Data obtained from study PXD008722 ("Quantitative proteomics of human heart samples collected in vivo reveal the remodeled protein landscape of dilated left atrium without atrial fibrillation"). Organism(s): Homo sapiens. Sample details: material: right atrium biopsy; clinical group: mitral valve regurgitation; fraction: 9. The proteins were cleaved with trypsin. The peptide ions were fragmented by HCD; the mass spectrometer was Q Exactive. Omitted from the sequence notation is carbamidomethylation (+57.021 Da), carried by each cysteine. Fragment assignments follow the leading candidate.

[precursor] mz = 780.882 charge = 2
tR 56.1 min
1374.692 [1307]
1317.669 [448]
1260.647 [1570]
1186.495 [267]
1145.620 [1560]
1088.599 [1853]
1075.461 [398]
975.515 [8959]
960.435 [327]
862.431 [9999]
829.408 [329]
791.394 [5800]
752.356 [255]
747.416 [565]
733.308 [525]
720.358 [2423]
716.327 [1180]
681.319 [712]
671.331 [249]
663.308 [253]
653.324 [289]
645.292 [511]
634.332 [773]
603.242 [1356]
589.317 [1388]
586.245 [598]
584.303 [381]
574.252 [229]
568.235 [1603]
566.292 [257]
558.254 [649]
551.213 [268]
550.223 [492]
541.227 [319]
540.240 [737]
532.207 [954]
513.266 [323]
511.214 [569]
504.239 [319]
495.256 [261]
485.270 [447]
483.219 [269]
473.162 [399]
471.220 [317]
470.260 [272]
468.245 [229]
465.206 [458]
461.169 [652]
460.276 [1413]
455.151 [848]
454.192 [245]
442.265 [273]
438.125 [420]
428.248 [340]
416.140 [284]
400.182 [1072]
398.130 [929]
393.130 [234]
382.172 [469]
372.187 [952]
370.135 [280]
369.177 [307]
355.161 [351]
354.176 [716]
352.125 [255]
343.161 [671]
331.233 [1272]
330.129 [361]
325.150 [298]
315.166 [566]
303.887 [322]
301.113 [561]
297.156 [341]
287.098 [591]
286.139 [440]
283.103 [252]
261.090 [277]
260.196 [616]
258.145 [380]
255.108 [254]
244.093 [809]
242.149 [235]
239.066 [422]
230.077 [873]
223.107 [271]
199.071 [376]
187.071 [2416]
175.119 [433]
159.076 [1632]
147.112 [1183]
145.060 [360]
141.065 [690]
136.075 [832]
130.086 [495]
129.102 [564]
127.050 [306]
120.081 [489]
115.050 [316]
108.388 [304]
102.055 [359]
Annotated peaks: 147.112 = y1 +K, 260.196 = y2 +I, 331.233 = y3 +A, 460.276 = y4 +E, 589.317 = y5 +E, 720.358 = y6 +M, 791.394 = y7 +A, 862.431 = y8 +A, 975.515 = y9 +L, 1088.599 = y10 +L, 1145.620 = y11 +G, 1260.647 = y12 +N[Deamidated], 1317.669 = y13 +G, 1374.692 = y14 +G, 187.071 = b2 +GE, 244.093 = b3 +G, 301.113 = b4 +G, 416.140 = b5 +N[Deamidated], 473.162 = b6 +G, 586.245 = b7 +L, 129.102 = y1-H2O, 130.086 = y1-NH3, 442.265 = y4-H2O, 283.103 = b4-H2O, 398.130 = b5-H2O, 455.151 = b6-H2O, 568.235 = b7-H2O, 681.319 = b8-H2O, 752.356 = b9-H2O, 159.076 = a2, 558.254 = a7, 115.050 = internal GG, 230.077 = internal GGN[Deamidated], 261.090 = internal ME, 286.139 = internal N[Deamidated]GL, 287.098 = internal GGN[Deamidated]G, 330.129 = internal EEA, 343.161 = internal GN[Deamidated]GL, 461.169 = internal AMEE, 102.055 = imm E
Candidate sequences:
1. GEGGN[Deamidated]GLLAAMEEAIK, probability 0.99
Mods: deamidation on N5 | Chemical formula: C65H109N17O25S | Calculated monoisotopic mass: 1559.7501 Da | Intensity explained: 68% | Taxon: Homo sapiens | Order not shown by the fragments: G1-E2